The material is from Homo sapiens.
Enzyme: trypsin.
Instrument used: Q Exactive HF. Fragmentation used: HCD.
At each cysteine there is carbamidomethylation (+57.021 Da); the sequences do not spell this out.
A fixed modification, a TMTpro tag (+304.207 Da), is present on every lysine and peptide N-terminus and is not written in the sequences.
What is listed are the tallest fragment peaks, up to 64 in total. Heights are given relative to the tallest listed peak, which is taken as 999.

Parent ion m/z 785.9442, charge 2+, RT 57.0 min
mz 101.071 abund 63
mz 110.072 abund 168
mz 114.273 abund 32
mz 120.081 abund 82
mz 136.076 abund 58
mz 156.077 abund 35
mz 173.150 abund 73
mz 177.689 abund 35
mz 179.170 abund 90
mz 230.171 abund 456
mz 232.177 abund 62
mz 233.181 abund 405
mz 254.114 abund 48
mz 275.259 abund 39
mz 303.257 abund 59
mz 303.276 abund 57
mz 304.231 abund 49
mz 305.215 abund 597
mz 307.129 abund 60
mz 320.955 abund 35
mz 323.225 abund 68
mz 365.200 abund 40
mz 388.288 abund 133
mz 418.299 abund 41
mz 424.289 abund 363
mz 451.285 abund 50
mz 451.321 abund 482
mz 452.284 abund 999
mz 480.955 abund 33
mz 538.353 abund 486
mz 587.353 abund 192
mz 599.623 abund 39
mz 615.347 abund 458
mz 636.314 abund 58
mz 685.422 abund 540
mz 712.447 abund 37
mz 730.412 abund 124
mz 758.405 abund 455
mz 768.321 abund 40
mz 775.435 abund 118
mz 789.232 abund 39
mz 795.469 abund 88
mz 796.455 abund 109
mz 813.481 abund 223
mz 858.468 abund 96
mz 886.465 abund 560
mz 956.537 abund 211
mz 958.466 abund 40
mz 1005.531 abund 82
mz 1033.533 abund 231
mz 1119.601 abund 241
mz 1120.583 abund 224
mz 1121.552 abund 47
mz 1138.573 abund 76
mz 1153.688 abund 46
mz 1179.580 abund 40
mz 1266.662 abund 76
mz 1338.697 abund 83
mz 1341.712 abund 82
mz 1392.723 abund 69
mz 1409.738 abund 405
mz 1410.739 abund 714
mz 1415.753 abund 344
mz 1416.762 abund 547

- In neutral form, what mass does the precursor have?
  1569.874 Da, calculated as (m/z − 1.00728) × 2.

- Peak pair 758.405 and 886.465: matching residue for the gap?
  The difference is 128.060, which corresponds to glutamine (Q), residue mass 128.059.

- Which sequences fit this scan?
    FYE(+14.02)QFSK (0.90)

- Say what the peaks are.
  101.071 -> Q immonium | 120.081 -> F immonium | 136.076 -> Y immonium | 305.215 -> intact tag | 307.129 -> int. YE(+14.02) | 424.289 -> a1 | 451.321 -> y1 | 452.284 -> b1 | 538.353 -> y2 | 587.353 -> a2 | 615.347 -> b2 | 685.422 -> y3 | 730.412 -> a3 | 758.405 -> b3 | 795.469 -> y4-H2O | 796.455 -> y4-NH3 | 813.481 -> y4 | 858.468 -> a4 | 886.465 -> b4 | 956.537 -> y5 | 1005.531 -> a5 | 1033.533 -> b5 | 1119.601 -> y6

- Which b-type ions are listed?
  b1, b2, b3, b4 and b5.

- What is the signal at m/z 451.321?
  mz=451.321; ion=y1; description=the last residue (K), charge 1+

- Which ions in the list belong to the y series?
  y1, y2, y3, y4, y5 and y6.